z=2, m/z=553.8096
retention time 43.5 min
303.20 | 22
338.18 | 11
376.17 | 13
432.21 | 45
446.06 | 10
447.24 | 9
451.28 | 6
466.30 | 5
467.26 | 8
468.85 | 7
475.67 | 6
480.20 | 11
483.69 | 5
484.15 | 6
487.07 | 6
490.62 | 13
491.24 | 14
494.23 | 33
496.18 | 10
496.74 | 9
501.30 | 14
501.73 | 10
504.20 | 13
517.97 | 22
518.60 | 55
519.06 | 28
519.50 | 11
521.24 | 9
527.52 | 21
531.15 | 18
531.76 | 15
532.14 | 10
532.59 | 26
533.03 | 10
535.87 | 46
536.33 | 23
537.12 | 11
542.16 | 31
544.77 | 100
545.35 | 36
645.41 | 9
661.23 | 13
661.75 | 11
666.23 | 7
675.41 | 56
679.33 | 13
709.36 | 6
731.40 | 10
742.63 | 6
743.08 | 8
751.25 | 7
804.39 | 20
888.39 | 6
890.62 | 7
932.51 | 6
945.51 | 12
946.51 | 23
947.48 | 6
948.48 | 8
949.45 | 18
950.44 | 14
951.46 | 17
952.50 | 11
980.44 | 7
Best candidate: [+304.2071]-AALDEAGR [0.75]; else [+304.2071]-ALADEQR [0.20]
Another sequence also explains some of the peaks.
Precursor neutral mass: 1105.605 Da
Fragment ions (first sequence): [(303.20, "y3"), (432.21, "y4"), (731.40, "y7"), (376.17, "b1"), (675.41, "b4"), (804.39, "b5"), (932.51, "b7"), (544.77, "p-18^2")]

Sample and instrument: Material from Streptomyces formicae was analysed. The sample: material: whole-cell biomass; medium: SFM agar; time: 5 days growth. The digestion used trypsin. Note that the data were acquired on Orbitrap Eclipse with CID fragmentation. Fragment tolerance: 0.5 m/z.